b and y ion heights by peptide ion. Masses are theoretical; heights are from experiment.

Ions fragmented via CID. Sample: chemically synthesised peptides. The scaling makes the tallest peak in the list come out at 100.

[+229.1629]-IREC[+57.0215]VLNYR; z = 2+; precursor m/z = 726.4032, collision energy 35
338.182 10 y2
343.254 14 b1
394.718 6 b4^2
412.708 3 y6^2
444.252 4 b5^2
452.225 9 y3
477.229 12 y7^2
499.355 29 b2
500.794 14 b6^2
555.280 21 y8^2
557.816 100 b7^2
565.309 14 y4
628.398 30 b3
639.347 53 b8^2
664.378 25 y5
788.429 4 b4
824.408 34 y6
887.497 9 b5
953.451 53 y7
1000.581 21 b6
1109.552 4 y8
1114.624 31 b7
1277.687 71 b8

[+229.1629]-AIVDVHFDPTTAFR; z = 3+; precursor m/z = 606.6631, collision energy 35
414.291 1 b2
432.761 21 b6^2
506.295 8 b7^2
513.360 1 b3
546.267 10 y9^2
563.808 28 b8^2
595.801 34 y10^2
628.387 100 b4
692.373 38 y6
727.455 22 b5
807.400 18 y7
822.435 1 b13^2
954.468 27 y8

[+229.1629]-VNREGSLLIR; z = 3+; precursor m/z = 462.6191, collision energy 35
175.119 26 y1
257.689 1 y4^2
288.203 10 y2
300.195 19 b3^2
301.205 4 y5^2
329.239 11 b1
364.716 9 b4^2
393.227 3 b5^2
401.287 25 y3
436.743 8 b6^2
443.282 23 b2
472.288 2 y8^2
493.285 42 b7^2
514.371 16 y4
529.309 5 y9^2
549.827 100 b8^2
601.403 11 y5
606.369 96 b9^2
658.425 24 y6
787.467 12 y7
985.563 3 b7
1098.647 6 b8

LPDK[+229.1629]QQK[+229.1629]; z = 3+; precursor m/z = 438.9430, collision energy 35
211.144 5 b2
316.700 10 y3^2
326.171 14 b3
342.218 38 b4^2
376.276 100 y1
406.247 67 b5^2
470.277 48 b6^2
495.329 62 y4^2
504.334 57 y2
552.843 90 y5^2
601.369 38 y6^2
632.393 19 y3
683.429 10 b4

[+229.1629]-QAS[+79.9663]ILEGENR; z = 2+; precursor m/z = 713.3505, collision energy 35
289.162 56 y2
302.638 7 y5^2
358.229 24 b1
359.180 7 y6^2
415.722 9 y7^2
418.204 10 y3
429.266 26 b2
475.226 100 y4
499.221 24 y8^2
534.740 21 y9^2
596.264 28 b3
604.269 37 y5
717.353 4 y6
822.432 40 b5
830.437 83 y7
951.475 56 b6
997.435 25 y8
1008.496 4 b7
1068.472 15 y9
1137.539 26 b8
1251.582 32 b9

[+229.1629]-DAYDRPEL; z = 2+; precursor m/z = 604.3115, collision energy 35
345.197 25 b1
358.197 12 y3
416.234 12 b2
425.716 76 b5^2
474.243 9 b6^2
514.298 62 y4
538.764 32 b7^2
579.298 17 b3
629.325 3 y5
694.325 100 b4
792.389 8 y6
850.426 9 b5
863.426 32 y7

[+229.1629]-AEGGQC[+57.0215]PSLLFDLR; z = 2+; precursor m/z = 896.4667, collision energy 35
288.203 38 y2
301.207 4 b1
403.230 2 y3
430.250 14 b2
487.271 3 b3
544.293 4 b4
550.298 3 y4
653.335 1 y11^2
663.382 5 y5
672.351 14 b5
776.466 2 y6
832.382 22 b6
863.499 3 y7
929.435 1 b7
960.551 19 y8
1016.467 5 b8
1120.582 10 y9
1129.551 12 b9
1242.635 14 b10
1248.641 2 y10
1305.662 4 y11
1362.683 20 y12
1389.703 6 b11
1491.726 8 y13
1504.730 100 b12
1617.814 6 b13

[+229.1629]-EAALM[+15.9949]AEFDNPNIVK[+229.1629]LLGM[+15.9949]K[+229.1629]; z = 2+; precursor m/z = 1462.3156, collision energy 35
614.371 10 b4
851.029 20 y11^2
961.486 10 b7
1163.759 20 y6
1223.582 90 b9
1262.827 10 y7
1274.681 20 b19^2
1337.625 30 b10
1587.007 40 y10
1701.050 100 y11
1760.873 10 b14
1816.077 10 y12
1963.145 10 y13

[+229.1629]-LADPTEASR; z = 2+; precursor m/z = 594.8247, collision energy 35
333.188 6 y3
343.254 4 b1
414.291 3 b2
529.318 100 b3
660.331 95 y6
775.358 2 y7
846.395 4 y8
856.461 6 b6
927.498 2 b7
1014.531 2 b8

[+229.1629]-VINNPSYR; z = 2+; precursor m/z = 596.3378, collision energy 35
175.119 13 y1
329.239 62 b1
338.182 8 y2
375.680 3 y6^2
425.214 3 y3
442.323 41 b2
522.267 40 y4
556.366 37 b3
636.310 14 y5
670.409 100 b4
750.353 39 y6
767.461 3 b5
854.493 41 b6
863.437 100 y7
1017.557 30 b7

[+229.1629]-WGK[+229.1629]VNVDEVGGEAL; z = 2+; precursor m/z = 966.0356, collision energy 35
416.250 4 b1
545.293 1 y6
629.371 66 b7^2
674.336 2 y7
693.893 31 b8^2
729.904 5 y12^2
743.427 33 b9^2
771.938 22 b10^2
800.448 22 b11^2
830.529 4 b3
864.970 100 b12^2
900.488 65 b13^2
929.597 5 b4
1043.640 4 b5
1101.542 1 y11
1142.709 5 b6
1257.736 12 b7
1386.778 4 b8
1485.847 4 b9
1515.822 2 y13

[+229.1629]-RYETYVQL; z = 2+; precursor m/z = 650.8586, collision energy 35
260.160 1 y2
390.216 10 b4^2
471.748 8 b5^2
521.282 14 b6^2
522.292 5 y4
585.311 100 b7^2
779.425 4 b4
942.488 6 b5
1041.557 16 b6
1169.615 2 b7

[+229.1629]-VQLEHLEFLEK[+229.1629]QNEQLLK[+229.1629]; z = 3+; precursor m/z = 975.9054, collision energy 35
329.239 17 b1
376.276 42 y1
418.745 10 b5^2
457.297 35 b2
475.287 6 b6^2
487.298 4 y6^2
489.360 27 y2
539.808 15 b7^2
570.381 23 b3
602.444 21 y3
613.343 13 b8^2
669.885 4 b9^2
699.424 65 b4
729.956 42 y8^2
730.502 67 y4
734.406 6 b10^2
794.477 25 y9^2
836.483 42 b5
851.019 13 y10^2
859.545 19 y5
913.035 40 b11^2
924.553 100 y11^2
949.567 31 b6
977.064 2 b12^2
989.075 17 y12^2
1034.086 40 b13^2
1045.617 44 y13^2
1078.609 35 b7
1098.607 71 b14^2
1101.646 23 y7
1114.146 52 y14^2
1162.636 60 b15^2
1178.667 44 y15^2
1219.178 63 b16^2
1225.678 19 b8
1235.209 37 y16^2
1275.720 67 b17^2
1299.239 23 y17^2
1338.762 17 b9
1458.904 12 y8
1467.804 23 b10
1587.947 8 y9
1701.031 4 y10
1848.099 2 y11
1977.142 2 y12